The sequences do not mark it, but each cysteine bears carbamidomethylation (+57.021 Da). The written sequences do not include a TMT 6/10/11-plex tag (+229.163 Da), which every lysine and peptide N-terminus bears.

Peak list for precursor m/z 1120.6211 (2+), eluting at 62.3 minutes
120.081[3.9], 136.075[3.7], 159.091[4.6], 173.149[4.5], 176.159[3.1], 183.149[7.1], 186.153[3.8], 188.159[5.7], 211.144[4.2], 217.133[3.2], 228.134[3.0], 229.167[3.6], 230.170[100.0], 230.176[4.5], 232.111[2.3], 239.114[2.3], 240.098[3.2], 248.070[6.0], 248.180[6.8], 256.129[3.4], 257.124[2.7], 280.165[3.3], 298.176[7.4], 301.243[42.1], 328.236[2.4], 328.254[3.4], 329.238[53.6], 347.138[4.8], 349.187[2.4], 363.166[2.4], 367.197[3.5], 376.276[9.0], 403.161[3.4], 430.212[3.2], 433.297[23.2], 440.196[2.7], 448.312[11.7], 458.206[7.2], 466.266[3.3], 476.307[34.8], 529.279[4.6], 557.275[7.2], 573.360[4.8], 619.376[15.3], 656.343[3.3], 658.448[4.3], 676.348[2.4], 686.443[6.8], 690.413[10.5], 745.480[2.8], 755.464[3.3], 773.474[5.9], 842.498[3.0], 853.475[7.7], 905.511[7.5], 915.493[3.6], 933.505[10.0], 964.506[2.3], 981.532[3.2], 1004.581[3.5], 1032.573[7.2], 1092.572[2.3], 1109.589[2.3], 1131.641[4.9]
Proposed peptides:
1) VFPLSCVVQQYAWGK - secure
Modifications: only the fixed ones
Calculated monoisotopic mass: 2239.2229 Da
Precursor error: +2.1 ppm
Species: Rattus norvegicus
Measured neutral mass: 2239.228 Da
Order taken from the database: none
Fragment assignments: 230.170 cleaved tag | 329.238 b1 | 301.243 a1 | 476.307 b2 | 433.297 y2 | 619.376 y3 | 448.312 a2 | 690.413 y4 | 933.505 b6 | 376.276 y1 | 853.475 y5 | 905.511 a6 | 298.176 internal PLS | 458.206 internal PLSC | 557.275 internal PLSCV | 1032.573 b7 | 183.149 internal PL-CO | 686.443 b4 | 248.070 internal SC | 773.474 b5 | 1131.641 b8 | 347.138 internal SCV | 573.360 b3 | 159.091 immonium W | 658.448 a4 | 211.144 internal PL | 120.081 immonium F | 136.075 immonium Y | 915.493 b6-H2O | 1004.581 a7 | 280.165 internal PLS-H2O | 656.343 internal PLSCVV | 755.464 b5-H2O | 981.532 y6 | 228.134 internal VQ | 745.480 a5 | 257.124 internal QQ | 363.166 internal QYA | 1092.572 y7-NH3 | 964.506 y6-NH3 | 1109.589 y7

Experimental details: This one is from Rattus norvegicus. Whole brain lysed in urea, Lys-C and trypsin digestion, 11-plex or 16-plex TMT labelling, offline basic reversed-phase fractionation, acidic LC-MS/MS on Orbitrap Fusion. The protease here was trypsin. Acquisition: HCD on Orbitrap Fusion.